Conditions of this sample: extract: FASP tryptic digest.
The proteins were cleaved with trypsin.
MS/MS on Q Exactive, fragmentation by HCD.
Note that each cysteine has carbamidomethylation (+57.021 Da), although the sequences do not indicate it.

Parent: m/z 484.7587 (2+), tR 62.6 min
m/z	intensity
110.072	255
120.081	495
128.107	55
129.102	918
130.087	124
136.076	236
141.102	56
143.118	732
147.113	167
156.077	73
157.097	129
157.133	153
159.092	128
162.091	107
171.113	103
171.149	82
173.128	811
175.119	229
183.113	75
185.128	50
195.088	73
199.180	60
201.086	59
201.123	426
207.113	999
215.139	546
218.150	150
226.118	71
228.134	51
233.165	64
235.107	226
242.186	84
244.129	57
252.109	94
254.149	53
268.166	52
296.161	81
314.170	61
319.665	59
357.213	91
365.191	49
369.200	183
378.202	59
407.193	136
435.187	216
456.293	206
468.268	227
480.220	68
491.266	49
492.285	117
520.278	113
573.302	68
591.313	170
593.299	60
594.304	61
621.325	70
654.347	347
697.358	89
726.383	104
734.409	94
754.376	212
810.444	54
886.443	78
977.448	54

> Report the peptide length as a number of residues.
The peptide has 8 residues.

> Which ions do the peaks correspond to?
- y2 +PV, 215.139
- y3 +Y, 378.202
- y5 +KD, 621.325
- y6 +I, 734.409
- b2 +SF, 235.107
- b5 +IKD, 591.313
- b5^2, 296.161
- b6 +Y, 754.376
- b5-H2O, 573.302
- a2, 207.113
- a6, 726.383
- int IKD, 357.213
- int KDY, 407.193
- int IKDY, 520.278
- imm. F, 120.081
- imm. Y, 136.076

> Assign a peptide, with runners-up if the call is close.
SFIKDYPV
Match probability: 90%
Lower-ranked matches: none in contention